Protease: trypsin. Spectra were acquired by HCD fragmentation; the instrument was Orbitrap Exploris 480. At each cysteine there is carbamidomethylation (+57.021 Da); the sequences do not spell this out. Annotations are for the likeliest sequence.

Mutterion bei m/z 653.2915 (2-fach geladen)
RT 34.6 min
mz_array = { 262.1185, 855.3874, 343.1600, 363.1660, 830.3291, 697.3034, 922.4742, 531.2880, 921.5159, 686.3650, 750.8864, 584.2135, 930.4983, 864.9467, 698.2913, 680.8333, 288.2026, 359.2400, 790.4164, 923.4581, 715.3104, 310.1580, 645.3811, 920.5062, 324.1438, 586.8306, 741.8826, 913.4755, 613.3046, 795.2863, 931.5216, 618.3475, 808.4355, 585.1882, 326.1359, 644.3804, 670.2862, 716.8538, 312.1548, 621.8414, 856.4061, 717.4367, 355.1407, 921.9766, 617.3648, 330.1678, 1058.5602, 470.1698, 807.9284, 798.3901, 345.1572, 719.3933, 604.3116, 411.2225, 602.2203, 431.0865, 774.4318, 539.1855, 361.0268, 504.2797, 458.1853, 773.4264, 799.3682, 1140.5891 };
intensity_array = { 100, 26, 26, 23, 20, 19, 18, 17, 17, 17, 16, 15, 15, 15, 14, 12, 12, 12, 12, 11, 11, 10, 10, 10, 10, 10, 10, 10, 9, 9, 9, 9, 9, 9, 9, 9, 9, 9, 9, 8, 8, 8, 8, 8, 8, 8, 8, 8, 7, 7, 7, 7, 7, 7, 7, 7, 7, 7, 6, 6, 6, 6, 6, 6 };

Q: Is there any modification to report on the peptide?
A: No modification to report.

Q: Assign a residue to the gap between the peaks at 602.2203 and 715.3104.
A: The match is leucine or isoleucine (L/I): gap 113.0901, residue mass 113.0841.

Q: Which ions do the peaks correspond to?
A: {"262.1185": "y2 +GW", "363.1660": "y3 +T", "602.2203": "b5", "715.3104": "b6 +I", "830.3291": "b7 +D", "355.1407": "b3-H2O", "470.1698": "b4-H2O", "584.2135": "b5-H2O", "585.1882": "b5-NH3", "345.1572": "a3", "312.1548": "int(DIT-H2O)", "330.1678": "int(DIT)", "343.1600": "int(DNI)", "458.1853": "int(DNID)"}

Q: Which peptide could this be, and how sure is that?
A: EGWDNIDITGW
Chance of being right: 99%
Close rivals: none in contention

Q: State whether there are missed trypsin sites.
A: Zero.

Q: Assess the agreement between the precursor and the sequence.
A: theoretical_mz=653.2909; error=+0.9 ppm.